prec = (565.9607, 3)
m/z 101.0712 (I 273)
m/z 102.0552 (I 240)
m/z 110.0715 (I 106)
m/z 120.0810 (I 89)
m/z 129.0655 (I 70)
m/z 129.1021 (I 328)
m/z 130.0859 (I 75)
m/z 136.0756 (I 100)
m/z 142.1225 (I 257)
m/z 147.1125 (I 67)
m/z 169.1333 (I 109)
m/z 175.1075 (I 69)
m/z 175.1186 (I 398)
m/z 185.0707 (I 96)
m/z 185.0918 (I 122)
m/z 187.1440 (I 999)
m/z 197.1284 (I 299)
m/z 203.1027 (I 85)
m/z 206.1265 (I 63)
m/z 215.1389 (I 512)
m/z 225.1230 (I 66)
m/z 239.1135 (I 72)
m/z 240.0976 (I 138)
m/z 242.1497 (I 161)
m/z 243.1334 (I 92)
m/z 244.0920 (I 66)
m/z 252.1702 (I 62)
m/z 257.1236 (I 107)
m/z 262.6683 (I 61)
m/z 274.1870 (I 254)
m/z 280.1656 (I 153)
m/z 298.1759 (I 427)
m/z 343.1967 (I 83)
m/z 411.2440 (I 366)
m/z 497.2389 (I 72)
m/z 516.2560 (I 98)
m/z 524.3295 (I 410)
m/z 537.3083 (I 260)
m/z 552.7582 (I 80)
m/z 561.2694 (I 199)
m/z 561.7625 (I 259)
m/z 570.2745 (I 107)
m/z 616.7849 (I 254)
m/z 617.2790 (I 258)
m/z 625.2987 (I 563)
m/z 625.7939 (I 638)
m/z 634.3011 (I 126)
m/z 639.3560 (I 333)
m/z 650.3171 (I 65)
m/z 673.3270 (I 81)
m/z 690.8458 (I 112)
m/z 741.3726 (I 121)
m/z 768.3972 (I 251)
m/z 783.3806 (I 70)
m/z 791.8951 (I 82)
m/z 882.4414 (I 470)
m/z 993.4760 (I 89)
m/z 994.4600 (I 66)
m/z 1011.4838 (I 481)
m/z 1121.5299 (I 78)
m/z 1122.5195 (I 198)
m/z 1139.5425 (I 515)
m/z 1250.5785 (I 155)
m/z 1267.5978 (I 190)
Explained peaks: {"175.1186": "y1", "274.1870": "y2", "411.2440": "y3", "206.1265": "y3++", "524.3295": "y4", "262.6683": "y4++", "639.3560": "y5", "768.3972": "y6", "882.4414": "y7", "1011.4838": "y8", "1139.5425": "y9", "570.2745": "y9++", "1267.5978": "y10", "634.3011": "y10++", "690.8458": "y11++", "741.3726": "y12++", "791.8951": "y13++", "215.1389": "b2", "993.4760": "y8-H2O", "994.4600": "y8-NH3", "497.2389": "y8-H2O++", "1121.5299": "y9-H2O", "1122.5195": "y9-NH3", "561.2694": "y9-H2O++", "561.7625": "y9-NH3++", "1250.5785": "y10-NH3", "625.2987": "y10-H2O++", "625.7939": "y10-NH3++", "783.3806": "y13-NH3++", "197.1284": "b2-H2O", "298.1759": "b3-H2O", "187.1440": "a2", "175.1075": "int. TT-CO", "185.0918": "int. TT-H2O", "203.1027": "int. TT", "242.1497": "int. LQ", "244.0920": "int. EN", "257.1236": "int. QQ", "343.1967": "int. TLQ", "101.0712": "immonium Q", "102.0552": "immonium E", "110.0715": "immonium H"}
Rank 1: ITTLQQENEDLHVR - near certain
PTMs: none
Molecular formula: C71H118N22O26
Bond coverage: 13 of 13
Protein: Coiled-coil domain-containing protein 69 (CCDC69, A6NI79)
Location: 216-229
Observed mass: 1694.860 Da

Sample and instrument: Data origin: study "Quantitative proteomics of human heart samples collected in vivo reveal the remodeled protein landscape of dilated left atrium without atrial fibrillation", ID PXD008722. Source species: Homo sapiens. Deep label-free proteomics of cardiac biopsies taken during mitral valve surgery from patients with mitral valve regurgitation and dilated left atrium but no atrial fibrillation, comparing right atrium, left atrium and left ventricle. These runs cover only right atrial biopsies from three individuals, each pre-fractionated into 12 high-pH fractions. Conditions of this sample: material: right atrium biopsy; clinical group: mitral valve regurgitation; fraction: 8. Protease for the digest: trypsin. Note that the data were acquired on Q Exactive with HCD fragmentation.